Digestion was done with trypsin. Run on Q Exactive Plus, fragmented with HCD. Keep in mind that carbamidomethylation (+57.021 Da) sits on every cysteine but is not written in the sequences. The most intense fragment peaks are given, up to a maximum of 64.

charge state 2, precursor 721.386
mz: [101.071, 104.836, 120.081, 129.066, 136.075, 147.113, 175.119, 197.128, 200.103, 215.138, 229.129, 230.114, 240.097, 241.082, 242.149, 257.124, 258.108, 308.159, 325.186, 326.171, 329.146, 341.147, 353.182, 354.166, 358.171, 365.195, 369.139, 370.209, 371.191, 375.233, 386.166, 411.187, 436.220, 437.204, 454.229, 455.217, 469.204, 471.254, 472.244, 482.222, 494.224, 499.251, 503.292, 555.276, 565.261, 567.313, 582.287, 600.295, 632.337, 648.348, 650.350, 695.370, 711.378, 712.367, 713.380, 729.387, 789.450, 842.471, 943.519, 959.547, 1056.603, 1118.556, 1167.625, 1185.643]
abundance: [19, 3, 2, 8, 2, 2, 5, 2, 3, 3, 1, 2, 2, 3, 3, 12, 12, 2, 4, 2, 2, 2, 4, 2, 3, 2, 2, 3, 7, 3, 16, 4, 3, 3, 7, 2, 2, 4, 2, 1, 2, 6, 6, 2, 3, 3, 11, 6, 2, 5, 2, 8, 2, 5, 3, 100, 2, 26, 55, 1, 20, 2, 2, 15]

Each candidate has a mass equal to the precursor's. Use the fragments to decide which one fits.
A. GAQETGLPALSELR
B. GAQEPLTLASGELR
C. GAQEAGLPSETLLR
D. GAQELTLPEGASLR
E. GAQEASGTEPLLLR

Final answer: D, GAQELTLPEGASLR. Ion types: b and y; matched: 6 for A, 8 for B, 6 for C, 16 for D and 6 for E.

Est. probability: 99%
Ion assignments: a2 at 101.071; b2 at 129.066; y1 at 175.119; internal LT-H2O at 197.128; internal AQ at 200.103; internal LT at 215.138; a3 at 229.129; internal QE-CO at 230.114; b3-NH3 at 240.097; b3 at 257.124; internal QE at 258.108; internal AQE at 329.146; internal QEL-H2O at 353.182; a4 at 358.171; y7²⁺ at 365.195; b4-NH3 at 369.139; internal QEL at 371.191; y3 at 375.233; b4 at 386.166; a5 at 471.254; b5-NH3 at 482.222; b5 at 499.251; y5 at 503.292; internal PEGASL at 555.276; b6-H2O at 582.287; b6 at 600.295; y6 at 632.337; y12-H2O²⁺ at 648.348; b7-H2O at 695.370; y7-H2O at 711.378; b7 at 713.380; y7 at 729.387; y8 at 842.471; y9 at 943.519; y10 at 1056.603; y11-H2O at 1167.625; y11 at 1185.643